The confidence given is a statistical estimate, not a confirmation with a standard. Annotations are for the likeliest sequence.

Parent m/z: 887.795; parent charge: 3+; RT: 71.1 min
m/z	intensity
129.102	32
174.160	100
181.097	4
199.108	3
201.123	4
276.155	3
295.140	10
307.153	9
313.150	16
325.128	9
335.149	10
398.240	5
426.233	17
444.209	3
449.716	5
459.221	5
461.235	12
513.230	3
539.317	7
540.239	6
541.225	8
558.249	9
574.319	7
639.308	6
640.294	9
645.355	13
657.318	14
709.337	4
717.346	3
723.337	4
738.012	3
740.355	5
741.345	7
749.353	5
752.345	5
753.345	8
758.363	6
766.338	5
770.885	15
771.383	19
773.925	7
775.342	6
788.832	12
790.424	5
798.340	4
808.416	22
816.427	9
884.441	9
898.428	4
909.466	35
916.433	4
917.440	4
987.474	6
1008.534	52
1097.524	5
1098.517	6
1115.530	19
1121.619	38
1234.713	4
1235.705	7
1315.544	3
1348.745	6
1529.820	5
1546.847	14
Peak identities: 276.155 y2 +EK | 461.235 y4 +NA | 574.319 y5 +I | 645.355 y6 +A | 808.416 y7 +Y | 909.466 y8 +T | 1008.534 y9 +V | 1121.619 y10 +I | 1234.713 y11 +I | 1348.745 y12 +N | 1546.847 y14 +PT | 773.925 y14^2+ | 201.123 b2 +VT | 558.249 b6 | 657.318 b7 +V | 758.363 b8 +T | 916.433 b10 +SA | 987.474 b11 +A | 1115.530 b12 +Q | 129.102 y1-H2O | 444.209 y4-NH3 | 1529.820 y14-NH3 | 540.239 b6-H2O | 541.225 b6-NH3 | 639.308 b7-H2O | 640.294 b7-NH3 | 740.355 b8-H2O | 741.345 b8-NH3 | 898.428 b10-H2O | 1097.524 b12-H2O | 181.097 PT-H2O internal | 199.108 PT internal | 295.140 PTN-H2O internal | 313.150 PTN internal | 426.233 PTNI internal | 539.317 PTNII internal | 917.440 b10 13C
Best hit: VTGNDAVTSAAQPTNIIVTYAINAEK
Certainty: weak, 50%
Next best: VTGNDAVTSAAQPTNIIVTYALNAEK [weak, 50%]

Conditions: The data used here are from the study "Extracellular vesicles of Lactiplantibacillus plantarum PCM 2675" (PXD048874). Sample details: organism: Lactiplantibacillus plantarum; strain: PCM 2675; material: extracellular vesicles; medium: MRS agar. The digesting enzyme was trypsin. The peptides were measured on Q Exactive HF.